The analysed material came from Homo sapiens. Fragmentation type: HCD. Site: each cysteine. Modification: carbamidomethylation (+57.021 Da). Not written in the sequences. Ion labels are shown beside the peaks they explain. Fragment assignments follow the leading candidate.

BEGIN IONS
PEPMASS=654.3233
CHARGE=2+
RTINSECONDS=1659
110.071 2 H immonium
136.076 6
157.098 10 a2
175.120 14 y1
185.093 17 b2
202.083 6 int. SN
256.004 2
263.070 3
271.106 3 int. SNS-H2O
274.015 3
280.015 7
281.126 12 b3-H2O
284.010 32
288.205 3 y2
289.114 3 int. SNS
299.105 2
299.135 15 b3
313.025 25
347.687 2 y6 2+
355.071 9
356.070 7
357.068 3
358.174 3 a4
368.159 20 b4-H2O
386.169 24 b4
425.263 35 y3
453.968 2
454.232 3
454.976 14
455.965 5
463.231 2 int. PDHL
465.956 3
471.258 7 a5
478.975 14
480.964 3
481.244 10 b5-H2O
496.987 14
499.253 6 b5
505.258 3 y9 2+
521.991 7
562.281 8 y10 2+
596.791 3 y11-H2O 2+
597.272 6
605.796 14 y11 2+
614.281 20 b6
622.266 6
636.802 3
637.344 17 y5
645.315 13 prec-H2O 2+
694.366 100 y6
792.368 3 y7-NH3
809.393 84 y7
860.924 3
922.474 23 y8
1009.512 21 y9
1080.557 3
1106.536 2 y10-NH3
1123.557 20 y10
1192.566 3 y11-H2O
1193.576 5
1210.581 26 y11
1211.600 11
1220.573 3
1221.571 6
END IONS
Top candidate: PSNSIDGPDHLR
Reliability: very strong, 99%
Monoisotopic mass: 1306.6266 Da | Intensity explained: 72% | Precursor neutral mass: 1306.632 Da | Order not fixed by the main ion series: P8-D9